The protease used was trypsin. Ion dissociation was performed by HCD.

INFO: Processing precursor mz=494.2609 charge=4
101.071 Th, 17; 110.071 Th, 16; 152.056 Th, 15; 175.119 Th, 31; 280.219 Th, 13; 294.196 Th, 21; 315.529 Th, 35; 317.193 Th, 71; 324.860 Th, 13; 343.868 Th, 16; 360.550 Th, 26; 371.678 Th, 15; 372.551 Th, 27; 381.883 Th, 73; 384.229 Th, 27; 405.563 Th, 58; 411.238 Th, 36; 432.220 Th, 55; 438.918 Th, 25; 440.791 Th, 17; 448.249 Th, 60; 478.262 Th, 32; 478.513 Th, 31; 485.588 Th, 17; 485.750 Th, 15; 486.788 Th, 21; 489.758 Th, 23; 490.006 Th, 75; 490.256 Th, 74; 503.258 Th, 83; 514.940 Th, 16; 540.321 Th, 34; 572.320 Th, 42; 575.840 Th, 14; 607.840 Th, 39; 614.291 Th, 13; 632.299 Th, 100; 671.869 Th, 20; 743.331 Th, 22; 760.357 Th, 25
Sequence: [+229.1629]-K[+229.1629]M[+15.9949]THGNAQEADAAR
Assignment confidence: probable
Could also be: none found
Molecular formula: C75[13C]8H138N24[15N]2O27S
Cleavages seen: 9 of 13
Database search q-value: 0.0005
Observed mass: 1973.014 Da
Residues the ladder does not order: K1-H4
Fragment assignments:
101.071	imm. Q
110.071	imm. H
175.119	y1
317.193	y3
324.860	b4^3+
343.868	b5^3+
371.678	y7-H2O^2+
381.883	b6^3+
405.563	b7^3+
432.220	y4
448.249	b8^3+
478.262	p-CH4SO^4+
478.513	p-CH4SO^4+ isotope
486.788	b4^2+
489.758	p-H2O^4+
490.006	p-NH3^4+
490.256	p-NH3^4+ isotope
503.258	y5
514.940	b10^3+
572.320	b6^2+
607.840	b7^2+
614.291	y6-H2O
632.299	y6
671.869	b8^2+
743.331	y7-NH3
760.357	y7